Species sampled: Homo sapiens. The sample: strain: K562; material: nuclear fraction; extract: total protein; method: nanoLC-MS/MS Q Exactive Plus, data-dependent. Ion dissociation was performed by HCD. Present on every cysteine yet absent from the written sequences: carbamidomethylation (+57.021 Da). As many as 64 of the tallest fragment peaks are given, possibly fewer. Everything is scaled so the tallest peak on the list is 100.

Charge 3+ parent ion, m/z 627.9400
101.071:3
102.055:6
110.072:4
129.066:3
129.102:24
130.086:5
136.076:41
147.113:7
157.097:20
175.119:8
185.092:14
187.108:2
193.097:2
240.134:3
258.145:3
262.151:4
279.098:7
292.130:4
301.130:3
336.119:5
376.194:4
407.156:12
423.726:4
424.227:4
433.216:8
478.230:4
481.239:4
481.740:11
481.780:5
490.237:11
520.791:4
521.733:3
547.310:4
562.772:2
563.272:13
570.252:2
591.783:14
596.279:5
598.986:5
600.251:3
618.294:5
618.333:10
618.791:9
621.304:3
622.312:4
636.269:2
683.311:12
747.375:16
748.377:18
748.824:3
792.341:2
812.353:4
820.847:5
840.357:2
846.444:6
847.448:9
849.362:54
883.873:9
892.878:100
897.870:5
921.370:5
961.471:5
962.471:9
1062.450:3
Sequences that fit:
1. PSGGSYRDSYESYGNSR, 0.99
Mods: none
Chemical formula: C78H112N24O31
Theoretical neutral mass: 1880.7925 Da
Mass error: +3.0 ppm
Explained intensity: 52%
Observed mass: 1880.798 Da
Marked peaks: y1 (175.119); y2 (262.151); y3 (376.194); y4 (433.216); y5 (596.279); y6 (683.311); y7 (812.353); y9 (1062.450); y12^2 (748.824); y13^2 (792.341); y14^2 (820.847); y15^2 (849.362); y16^2 (892.878); b2 (185.092); b11^2 (600.251); y15-18^2 (840.357); y16-18^2 (883.873); a2 (157.097); imm. E (102.055); imm. Y (136.076)